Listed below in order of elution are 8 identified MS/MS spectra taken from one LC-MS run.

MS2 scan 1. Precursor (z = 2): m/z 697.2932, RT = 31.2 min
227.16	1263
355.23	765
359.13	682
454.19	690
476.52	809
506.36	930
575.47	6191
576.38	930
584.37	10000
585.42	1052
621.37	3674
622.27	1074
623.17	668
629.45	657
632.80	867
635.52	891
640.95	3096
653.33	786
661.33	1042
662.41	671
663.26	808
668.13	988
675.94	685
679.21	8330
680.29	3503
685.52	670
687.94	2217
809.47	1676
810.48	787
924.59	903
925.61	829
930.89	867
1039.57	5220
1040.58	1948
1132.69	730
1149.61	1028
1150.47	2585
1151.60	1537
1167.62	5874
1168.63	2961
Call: IIQDDGMDEDDK
Confidence: 99%
What each peak is:
227.16	1263 [b2]
355.23	765 [b3]
359.13	682 [y3-H2O]
454.19	690 [?]
476.52	809 [?]
506.36	930 [y4]
575.47	6191 [y10-H2O++]
576.38	930 [?]
584.37	10000 [y10++]
585.42	1052 [?]
621.37	3674 [y5]
622.27	1074 [y5 isotope]
623.17	668 [?]
629.45	657 [?]
632.80	867 [?]
635.52	891 [?]
640.95	3096 [y11++]
653.33	786 [?]
661.33	1042 [?]
662.41	671 [?]
663.26	808 [?]
668.13	988 [?]
675.94	685 [?]
679.21	8330 [?]
680.29	3503 [?]
685.52	670 [?]
687.94	2217 [?]
809.47	1676 [y7]
810.48	787 [y7 isotope]
924.59	903 [y8]
925.61	829 [?]
930.89	867 [?]
1039.57	5220 [y9]
1040.58	1948 [y9 isotope]
1132.69	730 [b10]
1149.61	1028 [y10-H2O]
1150.47	2585 [y10-NH3]
1151.60	1537 [y10-NH3 isotope]
1167.62	5874 [y10]
1168.63	2961 [y10 isotope]

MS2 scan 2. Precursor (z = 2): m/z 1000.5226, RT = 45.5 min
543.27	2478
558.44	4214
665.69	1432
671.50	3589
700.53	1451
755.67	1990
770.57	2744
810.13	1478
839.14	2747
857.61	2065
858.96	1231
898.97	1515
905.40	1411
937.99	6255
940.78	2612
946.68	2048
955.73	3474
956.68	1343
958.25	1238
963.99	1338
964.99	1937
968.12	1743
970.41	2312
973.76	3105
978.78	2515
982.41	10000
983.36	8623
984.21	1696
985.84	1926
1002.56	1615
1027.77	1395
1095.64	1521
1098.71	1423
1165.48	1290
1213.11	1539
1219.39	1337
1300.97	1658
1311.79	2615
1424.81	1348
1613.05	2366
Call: QLEAEETTASGIVLPGKEK
Confidence: 90%
What each peak is:
543.27	2478 [a5]
558.44	4214 [y5]
665.69	1432 [?]
671.50	3589 [y6]
700.53	1451 [b6]
755.67	1990 [?]
770.57	2744 [y7]
810.13	1478 [?]
839.14	2747 [?]
857.61	2065 [?]
858.96	1231 [?]
898.97	1515 [?]
905.40	1411 [?]
937.99	6255 [?]
940.78	2612 [y9]
946.68	2048 [?]
955.73	3474 [?]
956.68	1343 [?]
958.25	1238 [?]
963.99	1338 [?]
964.99	1937 [?]
968.12	1743 [?]
970.41	2312 [?]
973.76	3105 [b9]
978.78	2515 [?]
982.41	10000 [?]
983.36	8623 [?]
984.21	1696 [?]
985.84	1926 [?]
1002.56	1615 [?]
1027.77	1395 [y10]
1095.64	1521 [?]
1098.71	1423 [y11]
1165.48	1290 [?]
1213.11	1539 [?]
1219.39	1337 [?]
1300.97	1658 [y13]
1311.79	2615 [b13-H2O]
1424.81	1348 [b14-H2O]
1613.05	2366 [y16-NH3]

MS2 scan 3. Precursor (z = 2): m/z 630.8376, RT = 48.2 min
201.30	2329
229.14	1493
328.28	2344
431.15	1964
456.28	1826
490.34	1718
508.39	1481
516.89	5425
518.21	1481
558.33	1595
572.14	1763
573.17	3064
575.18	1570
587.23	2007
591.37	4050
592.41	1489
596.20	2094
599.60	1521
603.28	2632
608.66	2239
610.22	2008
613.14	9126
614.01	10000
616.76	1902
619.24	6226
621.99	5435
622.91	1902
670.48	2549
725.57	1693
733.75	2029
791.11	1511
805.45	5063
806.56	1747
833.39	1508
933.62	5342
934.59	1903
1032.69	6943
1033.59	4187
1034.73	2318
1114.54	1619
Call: VEVQDVTELTK
Confidence: 99%
What each peak is:
201.30	2329 [a2]
229.14	1493 [b2]
328.28	2344 [b3]
431.15	1964 [?]
456.28	1826 [b4]
490.34	1718 [y4]
508.39	1481 [?]
516.89	5425 [y9++]
518.21	1481 [?]
558.33	1595 [?]
572.14	1763 [?]
573.17	3064 [?]
575.18	1570 [?]
587.23	2007 [?]
591.37	4050 [y5]
592.41	1489 [y5 isotope]
596.20	2094 [?]
599.60	1521 [?]
603.28	2632 [?]
608.66	2239 [?]
610.22	2008 [?]
613.14	9126 [?]
614.01	10000 [?]
616.76	1902 [?]
619.24	6226 [?]
621.99	5435 [precursor-H2O++]
622.91	1902 [?]
670.48	2549 [b6]
725.57	1693 [?]
733.75	2029 [?]
791.11	1511 [?]
805.45	5063 [y7]
806.56	1747 [y7 isotope]
833.39	1508 [?]
933.62	5342 [y8]
934.59	1903 [y8 isotope]
1032.69	6943 [y9]
1033.59	4187 [y9 isotope]
1034.73	2318 [?]
1114.54	1619 [b10]

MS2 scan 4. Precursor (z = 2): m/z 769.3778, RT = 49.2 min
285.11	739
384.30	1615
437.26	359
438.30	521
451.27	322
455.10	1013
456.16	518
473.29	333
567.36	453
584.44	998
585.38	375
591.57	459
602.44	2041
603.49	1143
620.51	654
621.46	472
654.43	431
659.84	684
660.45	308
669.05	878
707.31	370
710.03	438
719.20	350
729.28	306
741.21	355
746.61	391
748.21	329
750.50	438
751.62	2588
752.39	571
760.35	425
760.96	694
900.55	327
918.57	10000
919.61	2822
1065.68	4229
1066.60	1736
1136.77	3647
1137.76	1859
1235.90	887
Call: NSTVAFPTEDTLSR
Confidence: 90%
What each peak is:
285.11	739 [?]
384.30	1615 [b4-H2O]
437.26	359 [?]
438.30	521 [?]
451.27	322 [?]
455.10	1013 [?]
456.16	518 [?]
473.29	333 [b5]
567.36	453 [?]
584.44	998 [?]
585.38	375 [?]
591.57	459 [y5]
602.44	2041 [b6-H2O]
603.49	1143 [?]
620.51	654 [b6]
621.46	472 [?]
654.43	431 [?]
659.84	684 [?]
660.45	308 [?]
669.05	878 [y12++]
707.31	370 [?]
710.03	438 [?]
719.20	350 [?]
729.28	306 [?]
741.21	355 [?]
746.61	391 [?]
748.21	329 [?]
750.50	438 [?]
751.62	2588 [?]
752.39	571 [?]
760.35	425 [?]
760.96	694 [?]
900.55	327 [y8-H2O]
918.57	10000 [y8]
919.61	2822 [y8 isotope]
1065.68	4229 [y9]
1066.60	1736 [y9 isotope]
1136.77	3647 [y10]
1137.76	1859 [y10 isotope]
1235.90	887 [y11]

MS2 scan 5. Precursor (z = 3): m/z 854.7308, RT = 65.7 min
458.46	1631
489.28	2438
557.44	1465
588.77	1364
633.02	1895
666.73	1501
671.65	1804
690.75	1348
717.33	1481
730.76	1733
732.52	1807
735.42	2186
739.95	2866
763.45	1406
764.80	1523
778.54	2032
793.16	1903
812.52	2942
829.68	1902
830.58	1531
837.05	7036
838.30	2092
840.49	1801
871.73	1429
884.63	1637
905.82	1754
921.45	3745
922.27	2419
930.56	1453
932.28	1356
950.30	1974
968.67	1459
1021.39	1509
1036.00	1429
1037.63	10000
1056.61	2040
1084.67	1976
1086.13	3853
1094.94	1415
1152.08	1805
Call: NPVM(+15.99)VASGTFGSGQEYGEFVDLNK
Confidence: 90%
What each peak is:
458.46	1631 [?]
489.28	2438 [y4]
557.44	1465 [?]
588.77	1364 [?]
633.02	1895 [?]
666.73	1501 [?]
671.65	1804 [?]
690.75	1348 [?]
717.33	1481 [?]
730.76	1733 [?]
732.52	1807 [?]
735.42	2186 [y6]
739.95	2866 [b15++]
763.45	1406 [?]
764.80	1523 [?]
778.54	2032 [?]
793.16	1903 [?]
812.52	2942 [b16-H2O++]
829.68	1902 [?]
830.58	1531 [?]
837.05	7036 [?]
838.30	2092 [?]
840.49	1801 [?]
871.73	1429 [?]
884.63	1637 [?]
905.82	1754 [?]
921.45	3745 [y8]
922.27	2419 [y8 isotope]
930.56	1453 [?]
932.28	1356 [?]
950.30	1974 [?]
968.67	1459 [?]
1021.39	1509 [?]
1036.00	1429 [?]
1037.63	10000 [b20++]
1056.61	2040 [?]
1084.67	1976 [y9]
1086.13	3853 [b21-H2O++]
1094.94	1415 [b21++]
1152.08	1805 [?]

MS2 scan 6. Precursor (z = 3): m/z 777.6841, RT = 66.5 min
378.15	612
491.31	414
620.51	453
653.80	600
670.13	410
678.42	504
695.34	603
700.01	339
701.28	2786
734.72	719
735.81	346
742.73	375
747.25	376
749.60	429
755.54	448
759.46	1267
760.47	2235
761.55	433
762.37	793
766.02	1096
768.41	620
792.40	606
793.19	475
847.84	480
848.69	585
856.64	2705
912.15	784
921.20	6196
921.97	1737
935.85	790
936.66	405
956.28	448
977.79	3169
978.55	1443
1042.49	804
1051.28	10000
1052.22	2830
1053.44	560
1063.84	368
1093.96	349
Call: TEFIEQDYMDEDEIRIER
Confidence: 90%
What each peak is:
378.15	612 [b3]
491.31	414 [b4]
620.51	453 [?]
653.80	600 [?]
670.13	410 [?]
678.42	504 [?]
695.34	603 [?]
700.01	339 [?]
701.28	2786 [b11++ or y16+++]
734.72	719 [?]
735.81	346 [?]
742.73	375 [?]
747.25	376 [?]
749.60	429 [?]
755.54	448 [?]
759.46	1267 [?]
760.47	2235 [?]
761.55	433 [?]
762.37	793 [?]
766.02	1096 [?]
768.41	620 [?]
792.40	606 [y12++]
793.19	475 [?]
847.84	480 [?]
848.69	585 [?]
856.64	2705 [y13++]
912.15	784 [?]
921.20	6196 [y14++]
921.97	1737 [?]
935.85	790 [?]
936.66	405 [?]
956.28	448 [?]
977.79	3169 [y15++]
978.55	1443 [?]
1042.49	804 [?]
1051.28	10000 [y16++]
1052.22	2830 [?]
1053.44	560 [?]
1063.84	368 [?]
1093.96	349 [?]

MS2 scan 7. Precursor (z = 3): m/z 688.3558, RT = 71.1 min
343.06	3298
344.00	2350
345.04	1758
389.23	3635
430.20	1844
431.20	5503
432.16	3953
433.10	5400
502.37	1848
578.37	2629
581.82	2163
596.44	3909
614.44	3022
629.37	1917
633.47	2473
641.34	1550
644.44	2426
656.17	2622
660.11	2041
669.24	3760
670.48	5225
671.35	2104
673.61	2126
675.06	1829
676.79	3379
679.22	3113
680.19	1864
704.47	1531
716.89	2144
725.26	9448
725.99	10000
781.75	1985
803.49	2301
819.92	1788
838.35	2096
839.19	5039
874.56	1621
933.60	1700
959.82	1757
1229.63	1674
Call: ATTIAGVIADEM(+15.99)AIGMINQK
Confidence: 85%
What each peak is:
343.06	3298 [?]
344.00	2350 [?]
345.04	1758 [?]
389.23	3635 [y3]
430.20	1844 [?]
431.20	5503 [?]
432.16	3953 [?]
433.10	5400 [?]
502.37	1848 [y4]
578.37	2629 [?]
581.82	2163 [?]
596.44	3909 [b7-H2O]
614.44	3022 [b7]
629.37	1917 [?]
633.47	2473 [y5 or y11++]
641.34	1550 [?]
644.44	2426 [?]
656.17	2622 [?]
660.11	2041 [y12-H2O++]
669.24	3760 [y12++]
670.48	5225 [?]
671.35	2104 [?]
673.61	2126 [?]
675.06	1829 [?]
676.79	3379 [?]
679.22	3113 [?]
680.19	1864 [?]
704.47	1531 [?]
716.89	2144 [?]
725.26	9448 [y13++]
725.99	10000 [?]
781.75	1985 [b16++]
803.49	2301 [y7 or y15++]
819.92	1788 [?]
838.35	2096 [b17++]
839.19	5039 [y16++]
874.56	1621 [y8]
933.60	1700 [?]
959.82	1757 [?]
1229.63	1674 [?]

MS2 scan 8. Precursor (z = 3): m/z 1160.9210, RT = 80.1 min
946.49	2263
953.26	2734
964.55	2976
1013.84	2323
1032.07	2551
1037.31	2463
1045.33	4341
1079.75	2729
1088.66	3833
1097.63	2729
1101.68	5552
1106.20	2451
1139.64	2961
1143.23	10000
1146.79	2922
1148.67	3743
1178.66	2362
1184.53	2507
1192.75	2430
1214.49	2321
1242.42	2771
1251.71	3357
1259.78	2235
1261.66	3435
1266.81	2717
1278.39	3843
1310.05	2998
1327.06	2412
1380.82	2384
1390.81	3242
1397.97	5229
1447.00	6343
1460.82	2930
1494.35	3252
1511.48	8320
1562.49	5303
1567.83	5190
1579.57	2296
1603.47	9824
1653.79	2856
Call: ILIVEDEEAIADLEKDYLELSDFEVEIATR
Confidence: 90%
What each peak is:
946.49	2263 [y8-H2O]
953.26	2734 [?]
964.55	2976 [y8 or y16++]
1013.84	2323 [?]
1032.07	2551 [?]
1037.31	2463 [b18++]
1045.33	4341 [?]
1079.75	2729 [y9 or y28-H2O+++]
1088.66	3833 [?]
1097.63	2729 [a10]
1101.68	5552 [b19++]
1106.20	2451 [?]
1139.64	2961 [?]
1143.23	10000 [y19++]
1146.79	2922 [?]
1148.67	3743 [?]
1178.66	2362 [y20++ or b11-H2O]
1184.53	2507 [?]
1192.75	2430 [b21-H2O++]
1214.49	2321 [?]
1242.42	2771 [?]
1251.71	3357 [?]
1259.78	2235 [?]
1261.66	3435 [?]
1266.81	2717 [?]
1278.39	3843 [?]
1310.05	2998 [?]
1327.06	2412 [?]
1380.82	2384 [?]
1390.81	3242 [?]
1397.97	5229 [?]
1447.00	6343 [b25++]
1460.82	2930 [?]
1494.35	3252 [?]
1511.48	8320 [b26++]
1562.49	5303 [?]
1567.83	5190 [b27++]
1579.57	2296 [?]
1603.47	9824 [b28++]
1653.79	2856 [b29++]

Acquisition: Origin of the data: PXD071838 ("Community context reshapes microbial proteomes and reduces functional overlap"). Pellets sonicated, supernatant proteins enriched with StrataClean beads; SDS-PAGE lanes cut and in-gel digested (pairwise pellets: S-Trap plus basic pH RP fractionation). C18 nanoLC 100 min gradient, CID on LTQ Orbitrap, Orbitrap Velos Pro or Orbitrap Elite. The peptides result from digestion with trypsin. Frag. method: CID. Fragment masses are of low resolution, good to about 0.5 m/z.